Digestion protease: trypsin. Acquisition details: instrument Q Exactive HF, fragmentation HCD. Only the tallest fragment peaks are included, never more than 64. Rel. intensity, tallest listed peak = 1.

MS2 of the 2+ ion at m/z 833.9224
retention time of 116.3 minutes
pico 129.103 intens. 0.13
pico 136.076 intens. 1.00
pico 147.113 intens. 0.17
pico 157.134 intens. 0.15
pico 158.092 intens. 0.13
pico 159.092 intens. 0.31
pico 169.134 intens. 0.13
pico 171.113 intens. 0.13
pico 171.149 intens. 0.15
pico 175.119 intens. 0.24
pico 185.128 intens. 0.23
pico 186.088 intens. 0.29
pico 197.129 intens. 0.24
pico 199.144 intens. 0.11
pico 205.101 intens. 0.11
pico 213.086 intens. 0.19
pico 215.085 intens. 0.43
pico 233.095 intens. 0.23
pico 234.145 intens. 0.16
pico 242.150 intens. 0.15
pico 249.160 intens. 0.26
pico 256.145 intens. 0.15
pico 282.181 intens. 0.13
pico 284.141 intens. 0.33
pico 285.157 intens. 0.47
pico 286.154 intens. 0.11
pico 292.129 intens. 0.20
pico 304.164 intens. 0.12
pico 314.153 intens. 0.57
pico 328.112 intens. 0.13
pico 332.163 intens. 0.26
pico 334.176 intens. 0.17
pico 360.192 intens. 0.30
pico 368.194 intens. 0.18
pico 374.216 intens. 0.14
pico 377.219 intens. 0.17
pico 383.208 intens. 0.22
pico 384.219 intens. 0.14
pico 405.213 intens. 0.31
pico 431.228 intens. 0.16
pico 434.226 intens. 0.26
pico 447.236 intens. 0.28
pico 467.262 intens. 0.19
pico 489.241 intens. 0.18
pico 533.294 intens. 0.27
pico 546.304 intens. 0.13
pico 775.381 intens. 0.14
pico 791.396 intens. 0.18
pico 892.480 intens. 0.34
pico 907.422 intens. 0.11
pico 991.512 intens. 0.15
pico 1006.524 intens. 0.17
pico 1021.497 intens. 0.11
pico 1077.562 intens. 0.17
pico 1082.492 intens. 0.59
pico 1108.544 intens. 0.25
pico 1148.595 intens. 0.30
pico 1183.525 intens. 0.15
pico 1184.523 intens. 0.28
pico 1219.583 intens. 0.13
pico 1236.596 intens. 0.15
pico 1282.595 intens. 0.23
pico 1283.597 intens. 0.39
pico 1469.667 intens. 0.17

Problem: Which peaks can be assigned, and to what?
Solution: y1 (147.113), y3 (447.236), y4 (546.304), y6 (775.381), y8 (1021.497), y9 (1108.544), y10 (1236.596), b2 (233.095), b3 (332.163), b4 (431.228), y1-H2O (129.103), y10-NH3 (1219.583), b2-H2O (215.085), b3-H2O (314.153), a2 (205.101), a3 (304.164), SFV internal (334.176), imm. Y (136.076)

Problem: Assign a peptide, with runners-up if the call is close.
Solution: MTVVQSFVNDVHYK, probability 99%

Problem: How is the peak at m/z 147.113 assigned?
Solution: The ion y1 accounts for m/z 147.113: the last residue (K), charge 1+.